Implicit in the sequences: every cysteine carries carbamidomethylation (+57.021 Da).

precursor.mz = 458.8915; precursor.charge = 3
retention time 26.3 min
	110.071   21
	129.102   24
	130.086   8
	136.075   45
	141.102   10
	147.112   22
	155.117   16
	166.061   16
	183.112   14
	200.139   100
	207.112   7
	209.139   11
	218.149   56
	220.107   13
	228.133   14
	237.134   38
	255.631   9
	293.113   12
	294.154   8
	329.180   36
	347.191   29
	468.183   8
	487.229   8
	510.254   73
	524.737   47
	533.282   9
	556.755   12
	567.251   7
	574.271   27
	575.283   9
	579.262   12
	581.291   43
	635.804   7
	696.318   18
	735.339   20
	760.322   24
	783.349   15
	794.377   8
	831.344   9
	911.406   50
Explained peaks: y1+ 147.11, y2+ 218.15, y3+ 347.19, y4+ 510.25, y4++ 255.63, y5+ 581.29, y6+ 696.32, y7+ 783.35, y9+ 911.41, y10++ 524.74, y11++ 574.27, b2+ 228.13, b8+ 794.38, b11++ 579.26, y1-H2O+ 129.10, y1-NH3+ 130.09, y3-H2O+ 329.18, a2+ 200.14, internal-VH-CO 209.14, internal-VH 237.13, internal-YE 293.11, internal-VHG 294.15, imm. H 110.07, imm. Y 136.08
ID: NIVHGASN[+0.9840]AYEAK (99%)
Formula: C59H91N17O21 | Calculated mass: 1373.6575 Da | Protein match: Thioredoxin domain-containing protein 3 (NME8, Q8N427) | Position in protein: 563-575 | Organism: Homo sapiens | Order not fixed by the main ion series: N1-I2, G5-A6

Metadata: The sample analysed here came from Homo sapiens. Proteolytic enzyme: trypsin. Fragmented using HCD.